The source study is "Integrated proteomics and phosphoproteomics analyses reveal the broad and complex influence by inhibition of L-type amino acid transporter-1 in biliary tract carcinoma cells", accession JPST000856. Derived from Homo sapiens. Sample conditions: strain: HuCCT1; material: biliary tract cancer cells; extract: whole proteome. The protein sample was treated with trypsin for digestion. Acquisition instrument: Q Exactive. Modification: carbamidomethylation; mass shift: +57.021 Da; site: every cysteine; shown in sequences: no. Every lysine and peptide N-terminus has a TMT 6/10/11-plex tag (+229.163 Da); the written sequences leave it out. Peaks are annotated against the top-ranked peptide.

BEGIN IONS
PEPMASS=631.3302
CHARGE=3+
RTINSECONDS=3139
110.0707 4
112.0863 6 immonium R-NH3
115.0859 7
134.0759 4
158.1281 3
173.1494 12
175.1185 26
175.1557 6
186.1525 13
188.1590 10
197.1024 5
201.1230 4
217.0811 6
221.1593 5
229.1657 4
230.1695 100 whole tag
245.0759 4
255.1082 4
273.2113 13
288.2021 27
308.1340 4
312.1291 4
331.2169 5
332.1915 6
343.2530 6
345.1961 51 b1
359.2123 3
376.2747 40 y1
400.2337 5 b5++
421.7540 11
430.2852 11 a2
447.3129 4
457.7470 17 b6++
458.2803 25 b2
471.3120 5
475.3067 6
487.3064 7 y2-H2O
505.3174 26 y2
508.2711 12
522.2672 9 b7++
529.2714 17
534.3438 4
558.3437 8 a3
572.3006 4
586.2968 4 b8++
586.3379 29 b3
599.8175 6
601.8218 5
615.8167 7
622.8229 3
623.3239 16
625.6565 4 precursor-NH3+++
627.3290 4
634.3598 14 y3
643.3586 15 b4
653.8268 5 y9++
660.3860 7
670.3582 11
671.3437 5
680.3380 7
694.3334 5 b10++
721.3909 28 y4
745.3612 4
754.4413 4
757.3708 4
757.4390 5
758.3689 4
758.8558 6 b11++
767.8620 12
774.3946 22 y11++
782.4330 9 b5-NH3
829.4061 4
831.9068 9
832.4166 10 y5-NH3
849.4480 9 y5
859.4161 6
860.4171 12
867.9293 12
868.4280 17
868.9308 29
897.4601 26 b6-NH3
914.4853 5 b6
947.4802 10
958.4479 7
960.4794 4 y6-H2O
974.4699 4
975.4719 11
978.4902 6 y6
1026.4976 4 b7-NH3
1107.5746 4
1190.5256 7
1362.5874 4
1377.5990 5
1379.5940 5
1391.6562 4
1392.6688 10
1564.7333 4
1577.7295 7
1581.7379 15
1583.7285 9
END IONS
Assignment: DLQGRDEQSEEK (99%)
Molecular formula: C72[13C]8H132N20[15N]2O30 | Monoisotopic mass: 1890.9689 Da | Matched intensity: 48% | Backbone bonds with an ion: 11 of 11 | From protein: Myosin-9 (MYH9, P35579) | Location: 1572-1583 | Organism: Homo sapiens